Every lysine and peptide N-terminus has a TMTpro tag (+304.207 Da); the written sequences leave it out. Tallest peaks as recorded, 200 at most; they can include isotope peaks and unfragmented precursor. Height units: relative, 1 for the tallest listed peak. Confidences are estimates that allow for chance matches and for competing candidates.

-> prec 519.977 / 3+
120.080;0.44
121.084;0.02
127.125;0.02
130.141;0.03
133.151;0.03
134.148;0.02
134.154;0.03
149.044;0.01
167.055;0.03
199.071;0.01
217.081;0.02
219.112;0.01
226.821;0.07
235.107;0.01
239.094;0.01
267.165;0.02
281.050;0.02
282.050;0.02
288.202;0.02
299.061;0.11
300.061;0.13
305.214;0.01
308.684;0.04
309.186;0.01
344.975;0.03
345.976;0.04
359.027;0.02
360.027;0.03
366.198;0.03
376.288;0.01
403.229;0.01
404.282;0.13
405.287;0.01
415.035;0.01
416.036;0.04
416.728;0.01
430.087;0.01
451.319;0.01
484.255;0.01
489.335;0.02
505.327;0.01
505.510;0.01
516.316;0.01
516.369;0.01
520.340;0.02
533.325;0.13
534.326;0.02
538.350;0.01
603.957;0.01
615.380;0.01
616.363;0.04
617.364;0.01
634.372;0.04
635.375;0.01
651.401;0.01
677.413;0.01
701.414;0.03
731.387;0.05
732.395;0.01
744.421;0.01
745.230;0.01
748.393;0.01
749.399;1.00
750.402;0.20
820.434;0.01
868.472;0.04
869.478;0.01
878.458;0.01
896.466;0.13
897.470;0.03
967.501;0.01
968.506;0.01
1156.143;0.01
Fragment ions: 288.202 [y2], 403.229 [y3], 516.316 [y4], 615.380 [y5], 744.421 [y6], 489.335 [b2], 701.414 [b4], 305.214 [cleaved tag], 127.125 [tag reporter], 130.141 [tag reporter], 133.151 [tag reporter], 134.148 [tag reporter], 134.154 [tag reporter]
Peptide call: ALPDIEVIDLR
Certainty: probable, 90%
Lower-ranked matches: -
Monoisotopic mass: 1556.9098 Da; Bond coverage: 7 of 10; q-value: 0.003; Source protein: Replication restart protein PriA (priA, Q6MGZ0); Organism: Bdellovibrio bacteriovorus; Stretches of unproven order: A1-L2, P3-D4, L10-R11

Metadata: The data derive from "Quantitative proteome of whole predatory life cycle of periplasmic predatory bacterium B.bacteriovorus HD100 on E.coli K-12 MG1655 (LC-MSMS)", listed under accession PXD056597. Organism: Bdellovibrio bacteriovorus HD100. Protein cleavage by trypsin. Source instrument: Orbitrap Fusion Lumos.